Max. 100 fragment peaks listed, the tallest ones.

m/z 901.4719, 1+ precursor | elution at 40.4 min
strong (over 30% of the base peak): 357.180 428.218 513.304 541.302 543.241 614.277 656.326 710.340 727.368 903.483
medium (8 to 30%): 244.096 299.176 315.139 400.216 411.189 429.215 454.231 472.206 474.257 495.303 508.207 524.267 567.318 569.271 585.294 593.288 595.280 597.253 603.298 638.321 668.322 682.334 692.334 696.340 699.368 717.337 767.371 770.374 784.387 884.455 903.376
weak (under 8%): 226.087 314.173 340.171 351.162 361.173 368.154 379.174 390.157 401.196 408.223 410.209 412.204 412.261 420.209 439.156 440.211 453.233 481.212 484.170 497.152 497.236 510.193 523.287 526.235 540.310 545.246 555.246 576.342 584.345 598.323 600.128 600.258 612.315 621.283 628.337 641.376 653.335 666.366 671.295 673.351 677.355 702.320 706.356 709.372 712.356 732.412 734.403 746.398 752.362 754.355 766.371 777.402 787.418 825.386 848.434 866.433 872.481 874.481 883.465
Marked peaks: b4 428.22; b6 656.33; b5 541.30; b7 727.37; b7-NH3 710.34; a5 513.30; internal LNE 357.18; y7 717.34; b6-H2O 638.32; internal NEID 472.21; b4 isotope 429.22; a4 400.22; p-NH3 884.46; b8 784.39; y6-H2O 585.29; a7 699.37; b4-NH3 411.19; b5-NH3 524.27; internal NE 244.10; y5 474.26; b3 299.18; b8-NH3 767.37; y6 603.30; b5-H2O 523.29; a6 628.34; y4 361.17; p-H2O 883.47; b4-H2O 410.21; b8-H2O 766.37; internal NE-H2O 226.09
Best candidate: ALNEIDAGV
Match confidence: 0.99
Close rivals: none in contention
Molecular formula: C38H64N10O15; Error: +10.4 ppm; Matched intensity: 54%; Bonds covered: 7 of 8; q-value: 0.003

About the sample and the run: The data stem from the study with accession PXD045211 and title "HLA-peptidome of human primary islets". The sample was obtained from Homo sapiens. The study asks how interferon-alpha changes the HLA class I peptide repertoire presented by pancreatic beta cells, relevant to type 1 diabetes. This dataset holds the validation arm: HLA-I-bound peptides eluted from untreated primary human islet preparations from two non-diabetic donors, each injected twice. The sample: material: pancreatic islets; clinical group: non-diabetic donor; treatment: none (untreated); extract: HLA class I-bound peptides (W6/32 immunoprecipitation). The peptides went into the measurement without being digested by a protease. MS instrument: timsTOF SCP.